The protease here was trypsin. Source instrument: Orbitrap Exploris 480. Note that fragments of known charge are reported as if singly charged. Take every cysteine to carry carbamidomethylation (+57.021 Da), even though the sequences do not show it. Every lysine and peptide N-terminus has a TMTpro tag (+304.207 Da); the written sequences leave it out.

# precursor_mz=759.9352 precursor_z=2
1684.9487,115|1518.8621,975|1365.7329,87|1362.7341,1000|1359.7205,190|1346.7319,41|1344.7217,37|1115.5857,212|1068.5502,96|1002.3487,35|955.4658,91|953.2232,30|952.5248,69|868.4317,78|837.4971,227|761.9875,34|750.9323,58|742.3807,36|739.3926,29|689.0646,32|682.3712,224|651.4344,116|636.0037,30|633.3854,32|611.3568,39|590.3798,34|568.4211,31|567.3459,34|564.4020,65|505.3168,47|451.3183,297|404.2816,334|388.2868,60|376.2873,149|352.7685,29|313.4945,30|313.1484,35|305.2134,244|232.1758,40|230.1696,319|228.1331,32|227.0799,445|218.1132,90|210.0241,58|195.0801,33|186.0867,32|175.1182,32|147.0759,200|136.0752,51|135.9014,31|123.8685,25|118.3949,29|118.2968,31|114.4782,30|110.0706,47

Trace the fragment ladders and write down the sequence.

Charge 2+ and m/z 759.9352 put the neutral mass of the precursor at 1517.856 Da.

y series | from C-terminus | start H2O + H+ (19.018):
y1 451.3183: +432.3005 = K(+304.21)
y2 564.4020: +113.0837 = L/I
y3 651.4344: +87.0324 = S
y 837.4971: +186.0627 = a gap that may be W, or A + D, or E + G (this step gives no order)
y 952.5248: +115.0277 = D
y 1115.5857: +163.0609 = Y
Gap from the last y ion to MH+: 403.28 = V with the terminal +304.21

The b series goes from the N-terminus, and its starting value is a proton (1.007):
b1 404.2816: +403.2743 = V with the terminal +304.21
b2 567.3459: +163.0643 = Y
b3 682.3712: +115.0253 = D
b4 739.3926: +57.0214 = G
b5 868.4317: +129.0391 = E
b6 955.4658: +87.0341 = S
b7 1068.5502: +113.0844 = L/I
Gap between the last b ion and the whole peptide (MH+, less water): 432.30 = K(+304.21)

The spectrum is assigned to VYDGESLK, calculated mass 1517.859 Da. The masses do not tell L from I, so that choice is not read from the ladders.

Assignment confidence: 99%
Annotation: y1 = 451.32, y2 = 564.40, y3 = 651.43, y5 = 837.50, y6 = 952.52, y7 = 1115.59, b1 = 404.28, b2 = 567.35, b3 = 682.37, b4 = 739.39, b5 = 868.43, b6 = 955.47, b7 = 1068.55, a1 = 376.29, parent-H2O^2+ = 750.93, parent = 1518.86, immonium Y = 136.08, cleaved tag = 305.21